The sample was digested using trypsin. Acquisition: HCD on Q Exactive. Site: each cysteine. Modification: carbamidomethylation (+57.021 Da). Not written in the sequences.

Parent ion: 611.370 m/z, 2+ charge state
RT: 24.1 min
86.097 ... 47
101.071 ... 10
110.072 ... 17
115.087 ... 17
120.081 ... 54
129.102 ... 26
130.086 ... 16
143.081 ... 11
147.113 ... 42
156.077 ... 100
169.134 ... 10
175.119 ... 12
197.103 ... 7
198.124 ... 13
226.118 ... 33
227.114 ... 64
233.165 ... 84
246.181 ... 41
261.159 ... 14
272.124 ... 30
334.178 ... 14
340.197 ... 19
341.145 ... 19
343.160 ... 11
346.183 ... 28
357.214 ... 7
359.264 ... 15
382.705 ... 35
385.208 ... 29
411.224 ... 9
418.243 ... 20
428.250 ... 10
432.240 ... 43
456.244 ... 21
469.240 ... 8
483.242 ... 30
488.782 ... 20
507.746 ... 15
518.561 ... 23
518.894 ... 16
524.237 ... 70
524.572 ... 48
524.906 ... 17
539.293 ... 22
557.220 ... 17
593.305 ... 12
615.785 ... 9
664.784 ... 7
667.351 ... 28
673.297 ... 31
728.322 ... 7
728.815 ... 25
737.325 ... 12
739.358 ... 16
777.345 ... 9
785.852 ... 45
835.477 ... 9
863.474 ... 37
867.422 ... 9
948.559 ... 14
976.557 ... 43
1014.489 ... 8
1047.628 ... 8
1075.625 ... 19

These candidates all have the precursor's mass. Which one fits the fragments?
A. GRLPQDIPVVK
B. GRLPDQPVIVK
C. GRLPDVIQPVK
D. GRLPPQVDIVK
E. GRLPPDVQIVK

Candidate B, GRLPDQPVIVK. Tally of matched b and y ions: 7 for A, 12 for B, 6 for C, 9 for D and 9 for E.

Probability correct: 99%
Explained peaks: [(147.113, "y1"), (246.181, "y2"), (359.264, "y3"), (539.293, "b5"), (667.351, "b6"), (334.178, "b6^2+"), (382.705, "b7^2+"), (863.474, "b8"), (432.240, "b8^2+"), (976.557, "b9"), (488.782, "b9^2+"), (1075.625, "b10"), (129.102, "y1-H2O"), (130.086, "y1-NH3"), (197.103, "b2-NH3"), (835.477, "a8"), (948.559, "a9"), (1047.628, "a10"), (341.145, "int PDQ"), (86.097, "imm L/I"), (101.071, "imm Q")]